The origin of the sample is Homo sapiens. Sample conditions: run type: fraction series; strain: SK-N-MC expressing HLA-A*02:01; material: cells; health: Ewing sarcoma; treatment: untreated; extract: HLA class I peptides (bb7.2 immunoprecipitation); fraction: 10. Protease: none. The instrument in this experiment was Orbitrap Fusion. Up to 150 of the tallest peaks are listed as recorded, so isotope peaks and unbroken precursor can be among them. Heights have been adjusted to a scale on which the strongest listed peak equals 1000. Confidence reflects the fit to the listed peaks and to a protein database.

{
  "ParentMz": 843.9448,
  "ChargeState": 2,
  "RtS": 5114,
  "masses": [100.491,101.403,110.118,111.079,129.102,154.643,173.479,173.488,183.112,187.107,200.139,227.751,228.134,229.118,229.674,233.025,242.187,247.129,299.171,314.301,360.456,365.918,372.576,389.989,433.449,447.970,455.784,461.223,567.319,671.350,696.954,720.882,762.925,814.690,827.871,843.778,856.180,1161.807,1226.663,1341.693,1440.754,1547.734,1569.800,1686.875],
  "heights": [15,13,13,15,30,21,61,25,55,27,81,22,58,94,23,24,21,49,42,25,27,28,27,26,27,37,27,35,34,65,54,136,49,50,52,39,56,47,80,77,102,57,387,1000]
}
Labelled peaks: 247.129 (y2), 461.223 (y4), 228.134 (b2), 299.171 (b3), 1226.663 (b11), 1341.693 (b12), 671.350 (b12²⁺), 1440.754 (b13), 720.882 (b13²⁺), 1569.800 (b14), 229.118 (y2-H2O), 200.139 (a2), 1686.875 (parent)
Likeliest peptide: NLASVEELKEIDVEV [90%]
Calculated mass: 1685.8723 Da
Mass error: +1.6 ppm
Protein: Pyruvate dehydrogenase E1 component subunit alpha, somatic form, mitochondrial (PDHA1, P08559)
Residues: 328-342
Protein's organism: Homo sapiens
Neutral mass: 1685.875 Da
Order not shown by the fragments: N1-L2, S4-I11